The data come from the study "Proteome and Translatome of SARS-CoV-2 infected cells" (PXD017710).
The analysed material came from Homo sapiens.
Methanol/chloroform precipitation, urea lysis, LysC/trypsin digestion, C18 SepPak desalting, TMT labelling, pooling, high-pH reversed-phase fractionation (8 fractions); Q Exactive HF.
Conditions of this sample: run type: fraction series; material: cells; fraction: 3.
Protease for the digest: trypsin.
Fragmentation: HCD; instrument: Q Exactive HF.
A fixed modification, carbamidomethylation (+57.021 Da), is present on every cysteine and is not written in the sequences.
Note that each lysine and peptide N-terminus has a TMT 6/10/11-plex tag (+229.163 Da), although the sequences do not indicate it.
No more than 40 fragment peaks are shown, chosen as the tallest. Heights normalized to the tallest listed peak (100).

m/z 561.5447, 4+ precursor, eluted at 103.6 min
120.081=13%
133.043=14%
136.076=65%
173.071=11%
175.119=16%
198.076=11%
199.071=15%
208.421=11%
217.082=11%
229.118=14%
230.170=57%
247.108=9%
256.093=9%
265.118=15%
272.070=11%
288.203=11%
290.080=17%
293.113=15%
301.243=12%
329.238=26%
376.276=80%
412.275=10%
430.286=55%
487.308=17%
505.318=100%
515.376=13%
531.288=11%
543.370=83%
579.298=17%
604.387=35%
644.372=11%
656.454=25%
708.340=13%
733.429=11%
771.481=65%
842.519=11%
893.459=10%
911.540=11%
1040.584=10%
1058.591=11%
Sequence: VTLLDASEYECEVEK
How sure: confident
Modified residues: only the fixed ones; Elemental formula: C92[13C]8H161N19[15N]2O34S; Error: +2.3 ppm; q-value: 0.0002; Protein's organism: Homo sapiens
Explained peaks: 376.276 = y1+ | 505.318 = y2+ | 604.387 = y3+ | 733.429 = y4+ | 893.459 = y5+ | 329.238 = b1+ | 430.286 = b2+ | 543.370 = b3+ | 656.454 = b4+ | 771.481 = b5+ | 842.519 = b6+ | 1058.591 = b8+ | 487.308 = y2-H2O+ | 412.275 = b2-H2O+ | 911.540 = b7-H2O+ | 1040.584 = b8-H2O+ | 301.243 = a1+ | 515.376 = a3+ | 199.071 = internal-SE-H2O | 217.082 = internal-SE | 229.118 = internal-LD | 265.118 = internal-EY-CO | 272.070 = internal-EC-H2O | 290.080 = internal-EC | 293.113 = internal-EY | 133.043 = immonium C(cam) | 136.076 = immonium Y | 230.170 = intact tag